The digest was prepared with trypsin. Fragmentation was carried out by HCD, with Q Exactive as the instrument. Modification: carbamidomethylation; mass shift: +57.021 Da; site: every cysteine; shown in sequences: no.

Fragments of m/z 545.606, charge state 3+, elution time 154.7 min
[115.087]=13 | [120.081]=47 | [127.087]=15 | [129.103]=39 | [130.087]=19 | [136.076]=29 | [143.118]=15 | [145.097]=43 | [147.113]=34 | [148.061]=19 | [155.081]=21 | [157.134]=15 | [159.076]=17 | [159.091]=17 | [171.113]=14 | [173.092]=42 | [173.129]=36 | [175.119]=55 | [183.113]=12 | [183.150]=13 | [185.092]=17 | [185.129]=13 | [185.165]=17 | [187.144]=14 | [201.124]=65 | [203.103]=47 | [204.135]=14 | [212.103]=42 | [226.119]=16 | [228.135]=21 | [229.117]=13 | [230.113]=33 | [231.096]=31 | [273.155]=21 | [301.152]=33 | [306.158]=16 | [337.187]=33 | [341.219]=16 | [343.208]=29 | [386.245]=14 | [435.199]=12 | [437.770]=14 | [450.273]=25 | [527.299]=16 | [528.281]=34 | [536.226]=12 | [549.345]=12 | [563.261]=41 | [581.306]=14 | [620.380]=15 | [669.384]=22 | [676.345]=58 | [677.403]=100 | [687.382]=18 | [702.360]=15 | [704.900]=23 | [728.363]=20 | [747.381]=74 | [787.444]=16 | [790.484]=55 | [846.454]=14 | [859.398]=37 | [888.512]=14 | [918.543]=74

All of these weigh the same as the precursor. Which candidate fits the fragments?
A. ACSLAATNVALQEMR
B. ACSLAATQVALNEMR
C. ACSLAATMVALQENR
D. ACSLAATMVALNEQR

Candidate A.

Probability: 99%
Marked peaks: 175.119 -> y1; 306.158 -> y2; 435.199 -> y3; 563.261 -> y4; 676.345 -> y5; 702.360 -> y13^2+; 747.381 -> y6; 846.454 -> y7